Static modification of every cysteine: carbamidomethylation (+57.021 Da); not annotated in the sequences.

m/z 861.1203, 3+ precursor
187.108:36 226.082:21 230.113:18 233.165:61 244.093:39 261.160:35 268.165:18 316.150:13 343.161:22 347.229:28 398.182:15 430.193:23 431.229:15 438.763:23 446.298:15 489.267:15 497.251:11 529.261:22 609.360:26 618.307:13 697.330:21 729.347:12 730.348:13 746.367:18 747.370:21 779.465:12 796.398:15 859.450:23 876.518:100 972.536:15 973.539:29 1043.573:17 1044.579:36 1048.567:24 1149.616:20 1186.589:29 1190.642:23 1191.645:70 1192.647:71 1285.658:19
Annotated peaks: 347.229 [y3 +SLK], 446.298 [y4 +V], 609.360 [y5 +Y], 779.465 [y7 +GI], 876.518 [y8 +P], 438.763 [y8++], 1048.567 [y10 +GD], 1149.616 [y11 +T], 261.160 [b2 +FL], 1186.589 [b10], 1285.658 [b11 +V], 973.539 [y9-H2O], 233.165 [a2], 230.113 [internal TQ], 268.165 [internal PGI], 398.182 [internal PYH], 431.229 [internal PGIY], 497.251 [internal PYHV], 697.330 [internal PYHVAE]
Leading candidate: FLTQPYHVAEVFTGDPGIYVSLK, probability 90%
PTMs: none
Formula: C123H181N27O34
Monoisotopic mass: 2580.3264 Da
Precursor mass error: +4.9 ppm
Intensity explained: 49%
Bond coverage: 10 of 22
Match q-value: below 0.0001
Source protein: ATP synthase subunit beta (atpD, B6EHG4)
Precursor neutral mass: 2580.339 Da
Order not shown by the fragments: F1-L2, T3-E10, G14-D15, G17-I18, S21-K23
Probable second peptide in the scan: SVENVFALIQENEVK, charge 2, m/z 859.95; its peaks: 187.108 [b2], 316.150 [b3], 430.193 [b4], 489.267 [y4], 529.261 [b5], 618.307 [y5], 746.367 [y6], 747.370 [b7], 859.450 [y7], 972.536 [y8], 1043.573 [y9], 1190.642 [y10]

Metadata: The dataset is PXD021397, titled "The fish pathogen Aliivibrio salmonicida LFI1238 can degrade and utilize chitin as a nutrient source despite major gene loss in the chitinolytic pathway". The sample material stems from Aliivibrio salmonicida LFI1238. Experimental condition: strain: LFI1238; medium: minimal medium with 1% beta-chitin as sole carbon source; time: mid-exponential phase. Protein digestion was performed with trypsin. Measured on Q Exactive (HCD).